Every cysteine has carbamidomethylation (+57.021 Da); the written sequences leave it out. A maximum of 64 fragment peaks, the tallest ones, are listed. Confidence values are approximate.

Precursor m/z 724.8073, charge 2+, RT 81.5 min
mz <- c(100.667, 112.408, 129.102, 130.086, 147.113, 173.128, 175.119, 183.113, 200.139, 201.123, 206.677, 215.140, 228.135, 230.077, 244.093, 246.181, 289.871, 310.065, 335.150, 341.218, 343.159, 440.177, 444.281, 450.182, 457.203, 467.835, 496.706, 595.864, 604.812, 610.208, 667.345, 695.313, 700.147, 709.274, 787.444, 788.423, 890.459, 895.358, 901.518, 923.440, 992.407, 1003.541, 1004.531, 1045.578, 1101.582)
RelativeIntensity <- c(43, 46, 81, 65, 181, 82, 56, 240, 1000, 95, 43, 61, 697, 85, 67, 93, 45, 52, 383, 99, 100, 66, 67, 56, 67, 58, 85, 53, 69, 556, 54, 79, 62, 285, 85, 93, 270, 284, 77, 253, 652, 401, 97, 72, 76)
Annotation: y1 at 175.119; y2 at 335.150; y3 at 450.182; y4 at 610.208; y5 at 709.274; y6 at 895.358; y7 at 992.407; y7^2 at 496.706; b2 at 228.135; b3 at 343.159; b4 at 457.203; b4-17 at 440.177; a2 at 200.139; internal-ND at 230.077
Top hit: LNDNPWVCDCR - high
PTMs: only the fixed ones | Formula: C59H89N19O20S2 | Calculated monoisotopic mass: 1447.5973 Da | Precursor mass error: +1.9 ppm | Measured neutral mass: 1447.600 Da | Stretches of unproven order: L1-N2

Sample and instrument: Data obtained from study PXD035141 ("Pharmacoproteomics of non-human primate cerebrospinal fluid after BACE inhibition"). Biological source: Macaca mulatta. Sample conditions: material: cerebrospinal fluid. Cleaved with trypsin. The mass spectrometer used was Q Exactive, with HCD as the fragmentation method.